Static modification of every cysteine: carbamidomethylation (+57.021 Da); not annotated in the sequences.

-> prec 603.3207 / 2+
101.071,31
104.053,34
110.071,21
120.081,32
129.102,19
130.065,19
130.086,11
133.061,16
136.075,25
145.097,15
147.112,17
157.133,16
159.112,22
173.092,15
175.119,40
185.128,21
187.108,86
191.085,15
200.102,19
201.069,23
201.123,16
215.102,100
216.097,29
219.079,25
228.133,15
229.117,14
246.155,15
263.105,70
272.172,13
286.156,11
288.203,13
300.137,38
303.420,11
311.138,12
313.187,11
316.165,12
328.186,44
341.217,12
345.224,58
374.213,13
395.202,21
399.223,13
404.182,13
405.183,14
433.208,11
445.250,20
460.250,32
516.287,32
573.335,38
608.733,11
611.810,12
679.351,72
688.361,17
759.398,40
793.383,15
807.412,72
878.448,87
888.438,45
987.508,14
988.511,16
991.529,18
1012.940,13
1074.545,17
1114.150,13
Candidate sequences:
- DVLAQYAAQAR (prob. 0.90)
Modifications: none
Mass error: +5.6 ppm
Backbone bonds with an ion: 9 of 10
Protein: Nonaprenyl diphosphate synthase (grcC1, O06428)
Residues: 298-308
Neutral mass: 1204.627 Da
Order taken from the database: D1-V2
Labelled peaks:
101.071	imm. Q
136.075	imm. Y
175.119	y(1)
187.108	a(2)
215.102	b(2)
246.155	y(2)
313.187	internal LAQ
328.186	b(3)
374.213	y(3)
399.223	b(4)
445.250	y(4)
516.287	y(5)
679.351	y(6)
807.412	y(7)
878.448	y(8)
991.529	y(9)

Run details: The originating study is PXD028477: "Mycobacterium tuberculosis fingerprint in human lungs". Species in the dataset: Homo sapiens and Mycobacterium tuberculosis H37Rv. The protein sample was treated with trypsin for digestion. Acquisition instrument: Q Exactive HF-X.